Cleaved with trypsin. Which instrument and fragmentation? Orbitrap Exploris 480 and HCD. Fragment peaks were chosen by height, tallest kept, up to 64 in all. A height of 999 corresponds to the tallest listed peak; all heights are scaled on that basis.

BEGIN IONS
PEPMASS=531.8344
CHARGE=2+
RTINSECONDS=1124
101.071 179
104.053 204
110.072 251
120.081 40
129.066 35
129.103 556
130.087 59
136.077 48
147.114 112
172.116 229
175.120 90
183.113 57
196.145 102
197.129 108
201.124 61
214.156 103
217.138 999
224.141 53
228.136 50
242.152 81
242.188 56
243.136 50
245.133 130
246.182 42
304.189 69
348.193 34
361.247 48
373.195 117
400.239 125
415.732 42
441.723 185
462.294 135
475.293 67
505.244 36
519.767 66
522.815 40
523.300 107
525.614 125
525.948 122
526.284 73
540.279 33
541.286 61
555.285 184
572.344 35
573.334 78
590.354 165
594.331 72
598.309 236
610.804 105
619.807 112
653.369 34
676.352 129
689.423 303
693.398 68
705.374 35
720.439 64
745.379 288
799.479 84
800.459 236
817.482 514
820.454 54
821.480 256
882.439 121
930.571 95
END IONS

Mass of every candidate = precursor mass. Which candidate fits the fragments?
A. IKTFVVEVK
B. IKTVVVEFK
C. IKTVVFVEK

A, IKTFVVEVK. Count the b and y ions that match: 7 for A, 5 for B and 5 for C.

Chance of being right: 0.99
Fragment ions: 120.081 (imm(F)), 129.103 (y1-H2O), 130.087 (y1-NH3), 147.114 (y1), 242.188 (b2), 246.182 (y2), 348.193 (internal TFV), 400.239 (b7-H2O 2+), 475.293 (y8 2+), 572.344 (b5-NH3), 720.439 (y6), 799.479 (b7-H2O), 800.459 (b7-NH3), 817.482 (b7), 821.480 (y7)
Probable co-eluting peptide: MIQVQTTLK/2 at m/z 531.31, with 245.133 (b2), 361.247 (y3), 373.195 (b3), 462.294 (y4), 590.354 (y5), 689.423 (y6), 930.571 (y8)